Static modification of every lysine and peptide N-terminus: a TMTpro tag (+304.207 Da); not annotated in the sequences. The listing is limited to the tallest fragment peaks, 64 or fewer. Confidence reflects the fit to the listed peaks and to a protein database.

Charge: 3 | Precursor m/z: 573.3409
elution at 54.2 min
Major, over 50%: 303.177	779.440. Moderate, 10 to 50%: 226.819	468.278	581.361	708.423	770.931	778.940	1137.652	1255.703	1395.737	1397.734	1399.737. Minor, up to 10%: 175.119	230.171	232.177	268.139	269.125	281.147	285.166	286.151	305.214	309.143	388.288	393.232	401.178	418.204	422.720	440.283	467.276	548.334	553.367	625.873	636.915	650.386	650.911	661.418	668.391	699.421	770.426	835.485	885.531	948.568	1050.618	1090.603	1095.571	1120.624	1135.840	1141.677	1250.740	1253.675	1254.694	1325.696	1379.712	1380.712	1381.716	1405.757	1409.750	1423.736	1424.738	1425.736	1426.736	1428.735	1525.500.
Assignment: YISSLKDQR (99%)
PTMs: only the fixed ones | Calculated mass: 1717.0020 Da | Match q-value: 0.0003
Assigned peaks:
y1	175.12
y2-H2O	285.17
y2-NH3	286.15
y2	303.18
intact tag	305.21
y3-NH3	401.18
y3	418.20
a1	440.28
b1	468.28
a2	553.37
b2	581.36
y8++	625.87
b3-H2O	650.39
b6++	650.91
internal LKD	661.42
b3	668.39
b7-H2O++	699.42
b7++	708.42
y6	1050.62
y7-NH3	1120.62
y7	1137.65
y8	1250.74

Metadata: Peptides were produced with trypsin as the protease. The peptides were measured on Orbitrap Fusion Lumos.